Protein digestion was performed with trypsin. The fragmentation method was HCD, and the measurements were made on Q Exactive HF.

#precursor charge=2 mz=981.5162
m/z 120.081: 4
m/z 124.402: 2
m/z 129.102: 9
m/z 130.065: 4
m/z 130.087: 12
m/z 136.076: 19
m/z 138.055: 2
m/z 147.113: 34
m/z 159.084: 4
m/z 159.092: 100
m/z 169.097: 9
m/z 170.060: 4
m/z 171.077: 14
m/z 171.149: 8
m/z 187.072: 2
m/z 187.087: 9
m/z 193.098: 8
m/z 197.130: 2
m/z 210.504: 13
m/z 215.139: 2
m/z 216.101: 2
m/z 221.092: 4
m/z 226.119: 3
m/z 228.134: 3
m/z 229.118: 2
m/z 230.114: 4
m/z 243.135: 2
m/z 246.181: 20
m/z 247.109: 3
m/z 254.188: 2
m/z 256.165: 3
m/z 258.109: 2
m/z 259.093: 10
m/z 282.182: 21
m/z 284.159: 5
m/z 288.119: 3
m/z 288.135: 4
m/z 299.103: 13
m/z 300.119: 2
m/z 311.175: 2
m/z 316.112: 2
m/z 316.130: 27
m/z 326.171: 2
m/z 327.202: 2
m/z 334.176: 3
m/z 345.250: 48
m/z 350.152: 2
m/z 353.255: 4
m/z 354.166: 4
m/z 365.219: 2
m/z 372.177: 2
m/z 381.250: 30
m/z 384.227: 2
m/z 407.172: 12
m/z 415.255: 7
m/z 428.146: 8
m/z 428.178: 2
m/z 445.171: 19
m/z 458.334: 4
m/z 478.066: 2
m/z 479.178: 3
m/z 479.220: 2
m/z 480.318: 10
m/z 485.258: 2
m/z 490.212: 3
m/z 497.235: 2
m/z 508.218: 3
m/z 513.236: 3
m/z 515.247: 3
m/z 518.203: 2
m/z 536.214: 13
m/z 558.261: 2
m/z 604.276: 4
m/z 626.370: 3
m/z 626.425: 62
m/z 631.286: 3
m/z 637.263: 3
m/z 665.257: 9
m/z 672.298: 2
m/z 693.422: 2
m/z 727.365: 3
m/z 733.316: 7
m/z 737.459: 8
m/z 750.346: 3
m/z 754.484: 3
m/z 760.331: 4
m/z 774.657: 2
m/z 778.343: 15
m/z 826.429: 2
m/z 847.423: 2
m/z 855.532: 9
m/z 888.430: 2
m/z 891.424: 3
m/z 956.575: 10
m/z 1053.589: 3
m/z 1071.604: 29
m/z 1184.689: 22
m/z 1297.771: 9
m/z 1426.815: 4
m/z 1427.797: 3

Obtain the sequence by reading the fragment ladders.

Converting the precursor at m/z 981.5162 (2+) to neutral mass gives 1961.018 Da.

y series, reading in from the C-terminus, initial value water plus a proton (19.018):
y1 147.113: +128.095 = K
y2 246.181: +99.068 = V
y3 345.250: +99.069 = V
y4 458.334: +113.084 = L/I
y6 626.425: +168.091 = perhaps A + P (order unknown)
y7 754.484: +128.059 = Q
y8 855.532: +101.048 = T
y9 956.575: +101.043 = T
y10 1071.604: +115.029 = D
y11 1184.689: +113.085 = L/I
y12 1297.771: +113.082 = L/I
y13 1426.815: +129.044 = E
Final y -> MH+: 535.21 = residues not identified by this step

Start at 1.007 (a proton) and follow the b series from the N-terminus:
b2 221.092: +220.085 = perhaps G + Y (order unknown)
b3 407.172: +186.080 = W
b4 536.214: +129.042 = E
b5 665.257: +129.043 = E
b6 778.343: +113.086 = L/I
b7 891.424: +113.081 = L/I

The steps fix (220.085 Da)WEELLDTTQ(168.091 Da)LVVK, where a mass stands for residues that they leave open. Mass does not tell L from I, so L stands for either.

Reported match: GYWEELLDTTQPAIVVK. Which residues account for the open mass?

220.085 = GY (calculated 220.085)
168.091 = PA (calculated 168.090)
Total: 1961.015 Da calculated, 1961.018 Da from the precursor.

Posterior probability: 0.99
Ions assigned:
147.113	y1
246.181	y2
345.250	y3
458.334	y4
626.425	y6
754.484	y7
855.532	y8
956.575	y9
1071.604	y10
1184.689	y11
1297.771	y12
1426.815	y13
221.092	b2
407.172	b3
536.214	b4
665.257	b5
778.343	b6
891.424	b7
129.102	y1-18
130.087	y1-17
737.459	y7-17
1053.589	y10-18
518.203	b4-18
760.331	b6-18
193.098	a2
508.218	a4
637.263	a5
750.346	a6
169.097	int(PA)
215.139	int(EL-28)
226.119	int(QP)
229.118	int(LD)
230.114	int(TQ)
243.135	int(EL)
259.093	int(EE)
282.182	int(PAI)
288.135	int(WE-28)
316.130	int(WE)
350.152	int(YW)
354.166	int(EEL-18)
372.177	int(EEL)
381.250	int(PAIV)
445.171	int(WEE)
480.318	int(PAIVV)
485.258	int(EELL)
136.076	imm. Y
159.092	imm. W